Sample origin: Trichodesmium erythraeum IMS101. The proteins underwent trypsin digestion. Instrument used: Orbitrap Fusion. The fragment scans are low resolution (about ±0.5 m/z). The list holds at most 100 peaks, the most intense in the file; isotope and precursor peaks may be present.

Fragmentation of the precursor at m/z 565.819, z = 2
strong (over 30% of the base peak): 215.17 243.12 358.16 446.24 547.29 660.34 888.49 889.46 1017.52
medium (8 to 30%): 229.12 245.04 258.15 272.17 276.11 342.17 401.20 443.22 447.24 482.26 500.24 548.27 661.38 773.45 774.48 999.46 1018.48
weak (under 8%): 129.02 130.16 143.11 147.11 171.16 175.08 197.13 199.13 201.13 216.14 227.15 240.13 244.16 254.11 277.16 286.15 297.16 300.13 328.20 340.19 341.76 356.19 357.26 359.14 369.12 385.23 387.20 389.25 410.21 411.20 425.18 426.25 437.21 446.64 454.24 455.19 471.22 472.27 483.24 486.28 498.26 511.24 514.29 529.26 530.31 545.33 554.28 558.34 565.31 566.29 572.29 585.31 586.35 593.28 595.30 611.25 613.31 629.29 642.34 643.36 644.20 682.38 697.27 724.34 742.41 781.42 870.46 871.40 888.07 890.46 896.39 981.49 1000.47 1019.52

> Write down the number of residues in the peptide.
The peptide has 10 residues.

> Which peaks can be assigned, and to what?
y_1 (147.11) | y_2 (276.11) | y_3 (389.25) | y_4 (446.24) | y_5 (547.29) | y_6 (660.34) | y_7 (773.45) | y_8 (888.49) | y_9 (1017.52) | b_2 (243.12) | b_3 (358.16) | b_4 (471.22) | b_7 (742.41) | y_2-H2O (258.15) | y_5-H2O (529.26) | y_6-H2O (642.34) | y_8-H2O (870.46) | y_9-H2O (999.46) | y_9-H2O++ (500.24) | b_3-H2O (340.19) | b_7-H2O (724.34) | a_2 (215.17) | a_4 (443.22) | b_3 iso1 (359.14) | b_4 iso1 (472.27) | y_5 iso1 (548.27) | y_6 iso1 (661.38) | y_7 iso1 (774.48) | y_8 iso1 (889.46) | y_9 iso1 (1018.48)

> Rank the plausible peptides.
1) LEDLLTGLEK | 0.99

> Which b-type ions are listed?
b2, b3, b4 and b7.